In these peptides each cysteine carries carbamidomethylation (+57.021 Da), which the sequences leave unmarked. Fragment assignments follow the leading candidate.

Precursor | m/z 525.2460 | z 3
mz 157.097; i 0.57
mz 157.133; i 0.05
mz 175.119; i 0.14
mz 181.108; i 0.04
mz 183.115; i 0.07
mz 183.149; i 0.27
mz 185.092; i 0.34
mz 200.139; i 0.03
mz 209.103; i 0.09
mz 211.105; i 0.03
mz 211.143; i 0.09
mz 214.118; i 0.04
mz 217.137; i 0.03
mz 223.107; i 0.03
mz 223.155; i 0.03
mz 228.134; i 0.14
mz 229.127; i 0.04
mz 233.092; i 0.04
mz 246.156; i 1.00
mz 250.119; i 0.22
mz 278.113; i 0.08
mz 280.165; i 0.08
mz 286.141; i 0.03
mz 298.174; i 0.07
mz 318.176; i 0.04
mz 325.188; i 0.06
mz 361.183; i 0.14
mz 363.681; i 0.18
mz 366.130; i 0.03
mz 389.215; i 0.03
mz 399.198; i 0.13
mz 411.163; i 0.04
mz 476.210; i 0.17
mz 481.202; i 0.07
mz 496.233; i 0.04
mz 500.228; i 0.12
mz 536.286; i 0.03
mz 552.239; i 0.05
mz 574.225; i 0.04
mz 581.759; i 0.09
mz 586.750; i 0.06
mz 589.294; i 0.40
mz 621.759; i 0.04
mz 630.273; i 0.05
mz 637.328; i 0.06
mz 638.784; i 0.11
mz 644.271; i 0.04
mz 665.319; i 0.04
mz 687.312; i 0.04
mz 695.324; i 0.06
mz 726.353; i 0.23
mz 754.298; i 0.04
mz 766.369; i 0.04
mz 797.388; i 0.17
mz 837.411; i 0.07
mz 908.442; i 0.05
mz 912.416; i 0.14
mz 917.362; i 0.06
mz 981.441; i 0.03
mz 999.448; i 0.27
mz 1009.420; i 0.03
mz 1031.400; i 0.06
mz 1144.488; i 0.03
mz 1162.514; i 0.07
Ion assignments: y(1) +R (175.119), y(2) +A (246.156), y(3) +D (361.183), y(4) +D (476.210), y(5) +L (589.294), y(6) +H (726.353), y(6)²⁺ (363.681), y(7) +A (797.388), y(7)²⁺ (399.198), y(8) +D (912.416), y(9) +S (999.448), y(9)²⁺ (500.228), y(10) +Y (1162.514), y(10)²⁺ (581.759), y(11)²⁺ +N (638.784), y(12)²⁺ +L (695.324), y(13)³⁺ +P (496.233), b(2) +SP (185.092), b(3) +L (298.174), y(2)-NH3 (229.127), y(9)-H2O (981.441), y(11)-NH3²⁺ (630.273), b(3)-H2O (280.165), a(2) (157.097), int AH-CO (181.108), int PL-CO (183.149), int LN-CO (200.139), int AH (209.103), int PL (211.143), int LN (228.134), int NY-CO (250.119), int NY (278.113), int PLN (325.188), int YSD (366.130), int SDAH (411.163), int HLDD (481.202)
Sequence: SPLNYSDAHLDDAR
Est. probability: 99%
Other candidates: none in contention
Molecular formula: C66H100N20O25 | Calculated monoisotopic mass: 1572.7168 Da | Error: -0.4 ppm | Backbone bonds with an ion: 13 of 13 | Protein: Cysteine--tRNA ligase (cysS, Q1LPF5) | Species: Cupriavidus metallidurans | Residues whose order the peaks leave open: none
Another precursor seems to contribute: AAAAEFSIDR, charge 2, m/z 525.76; its peaks: b(3) (214.118), y(5) (637.328), y(6) (766.369), y(7) (837.411), y(8) (908.442)

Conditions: The sample is from Cupriavidus metallidurans CH34. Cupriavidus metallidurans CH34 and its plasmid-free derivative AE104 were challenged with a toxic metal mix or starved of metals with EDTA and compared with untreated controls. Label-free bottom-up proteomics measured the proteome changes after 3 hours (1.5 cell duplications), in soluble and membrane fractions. Sample conditions: medium: Tris-buffered mineral salt medium with sodium gluconate. Digestion protease: trypsin. Acquired on Orbitrap Exploris 480 with HCD.